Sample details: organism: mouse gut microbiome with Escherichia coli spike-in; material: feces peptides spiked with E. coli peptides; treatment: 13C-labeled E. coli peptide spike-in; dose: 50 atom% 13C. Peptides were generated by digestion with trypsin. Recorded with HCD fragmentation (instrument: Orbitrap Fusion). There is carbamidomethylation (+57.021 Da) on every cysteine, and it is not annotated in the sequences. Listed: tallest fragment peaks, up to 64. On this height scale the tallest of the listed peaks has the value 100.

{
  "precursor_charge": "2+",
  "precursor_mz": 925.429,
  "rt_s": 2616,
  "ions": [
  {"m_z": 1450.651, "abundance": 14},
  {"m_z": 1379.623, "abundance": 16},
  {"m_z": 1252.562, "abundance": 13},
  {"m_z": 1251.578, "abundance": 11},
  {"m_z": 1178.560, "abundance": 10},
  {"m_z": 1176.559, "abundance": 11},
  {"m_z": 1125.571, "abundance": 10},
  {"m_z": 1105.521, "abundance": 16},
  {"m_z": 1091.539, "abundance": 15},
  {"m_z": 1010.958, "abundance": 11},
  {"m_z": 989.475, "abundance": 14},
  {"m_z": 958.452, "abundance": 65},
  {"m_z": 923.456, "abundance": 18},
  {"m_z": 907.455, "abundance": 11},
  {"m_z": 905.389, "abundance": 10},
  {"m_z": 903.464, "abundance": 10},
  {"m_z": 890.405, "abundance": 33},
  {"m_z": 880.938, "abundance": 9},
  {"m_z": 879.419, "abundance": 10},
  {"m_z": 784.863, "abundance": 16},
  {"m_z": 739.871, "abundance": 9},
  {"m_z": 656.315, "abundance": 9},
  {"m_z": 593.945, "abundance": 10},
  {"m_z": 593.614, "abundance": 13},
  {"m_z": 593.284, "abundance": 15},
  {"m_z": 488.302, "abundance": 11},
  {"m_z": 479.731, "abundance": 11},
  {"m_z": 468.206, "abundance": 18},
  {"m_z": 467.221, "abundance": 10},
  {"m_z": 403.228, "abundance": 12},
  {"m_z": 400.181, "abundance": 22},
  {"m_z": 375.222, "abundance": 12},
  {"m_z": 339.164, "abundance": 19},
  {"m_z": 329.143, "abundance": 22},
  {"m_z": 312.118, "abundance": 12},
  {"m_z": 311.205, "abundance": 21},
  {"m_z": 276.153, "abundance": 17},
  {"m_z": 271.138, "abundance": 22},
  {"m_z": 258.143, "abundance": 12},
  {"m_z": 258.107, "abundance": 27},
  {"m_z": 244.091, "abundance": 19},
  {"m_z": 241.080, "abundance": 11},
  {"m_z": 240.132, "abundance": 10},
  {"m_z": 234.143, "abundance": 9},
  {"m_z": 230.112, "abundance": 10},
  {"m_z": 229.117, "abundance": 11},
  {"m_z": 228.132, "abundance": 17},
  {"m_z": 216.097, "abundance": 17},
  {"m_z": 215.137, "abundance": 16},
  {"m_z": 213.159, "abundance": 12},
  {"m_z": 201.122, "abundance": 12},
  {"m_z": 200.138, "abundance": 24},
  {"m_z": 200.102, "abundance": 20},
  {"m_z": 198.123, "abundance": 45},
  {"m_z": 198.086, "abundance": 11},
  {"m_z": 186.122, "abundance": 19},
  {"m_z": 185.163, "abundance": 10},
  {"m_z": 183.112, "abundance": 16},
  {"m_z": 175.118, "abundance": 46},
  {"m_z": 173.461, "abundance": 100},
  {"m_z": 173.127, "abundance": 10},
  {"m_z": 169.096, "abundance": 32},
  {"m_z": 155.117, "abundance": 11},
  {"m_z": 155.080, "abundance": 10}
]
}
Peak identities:
258.14 → y2-H2O+
271.14 → b3+
276.15 → y2+
375.22 → y3+
400.18 → b4+
488.30 → y4+
890.41 → y8+
989.48 → y9+
1251.58 → y11+
1379.62 → y13+
1450.65 → y14+
Proposed sequence: AAQEAGADFVGDDDLVEK - 0.99
Formula: C78H120N20O32; Theoretical neutral mass: 1848.8378 Da; Bonds covered: 9 of 17; Measured neutral mass: 1848.843 Da; Order not shown by the fragments: A1-Q3, G6-A7, D8-F9, G11-D14, E17-K18